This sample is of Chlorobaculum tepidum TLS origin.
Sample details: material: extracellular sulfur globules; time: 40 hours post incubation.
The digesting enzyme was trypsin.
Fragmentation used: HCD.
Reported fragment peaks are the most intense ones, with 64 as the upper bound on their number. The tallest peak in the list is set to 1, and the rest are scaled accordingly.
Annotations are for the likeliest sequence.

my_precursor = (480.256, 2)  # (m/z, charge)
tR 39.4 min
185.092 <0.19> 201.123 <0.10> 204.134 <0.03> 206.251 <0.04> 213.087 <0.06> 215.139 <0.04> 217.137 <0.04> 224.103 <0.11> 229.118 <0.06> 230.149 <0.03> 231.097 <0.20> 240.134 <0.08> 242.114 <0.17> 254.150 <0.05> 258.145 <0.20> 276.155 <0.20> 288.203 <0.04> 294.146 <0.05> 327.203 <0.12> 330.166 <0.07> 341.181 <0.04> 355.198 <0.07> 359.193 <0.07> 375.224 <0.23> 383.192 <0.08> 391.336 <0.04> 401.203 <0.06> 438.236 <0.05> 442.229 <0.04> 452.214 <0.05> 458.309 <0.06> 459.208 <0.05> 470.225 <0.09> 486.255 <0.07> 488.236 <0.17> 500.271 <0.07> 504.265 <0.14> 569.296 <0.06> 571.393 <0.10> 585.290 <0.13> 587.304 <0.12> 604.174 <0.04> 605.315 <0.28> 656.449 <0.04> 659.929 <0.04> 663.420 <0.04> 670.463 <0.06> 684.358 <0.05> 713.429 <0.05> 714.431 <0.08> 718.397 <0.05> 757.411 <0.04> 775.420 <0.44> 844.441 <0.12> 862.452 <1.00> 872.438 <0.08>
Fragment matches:
185.09  b2
201.12  EV-CO internal
213.09  TE-H2O internal
215.14  IT internal
224.10  b3-H2O
229.12  EV internal
231.10  TE internal
242.11  b3
258.15  y2-H2O
276.16  y2
327.20  a4
330.17  TEV internal
355.20  b4
359.19  SGIT internal
375.22  y3
401.20  GITE internal
438.24  b5-H2O
459.21  TEVE internal
486.26  y4-H2O
504.27  y4
585.29  b6
587.30  y5-H2O
605.32  y5
684.36  b7
718.40  y6
757.41  y7-H2O
775.42  y7
844.44  y8-H2O
862.45  y8
Matches: {"PSGITEVEK": "very strong"}
Modifications: none
Elemental formula: C41H70N10O16
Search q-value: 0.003
From protein: Cell shape-determining protein MreB (mreB-1, Q8KEY5)
Location: 108-116
Precursor neutral mass: 958.497 Da
Specificity: one end was not made by the enzyme
Residues the ladder does not order: E8-K9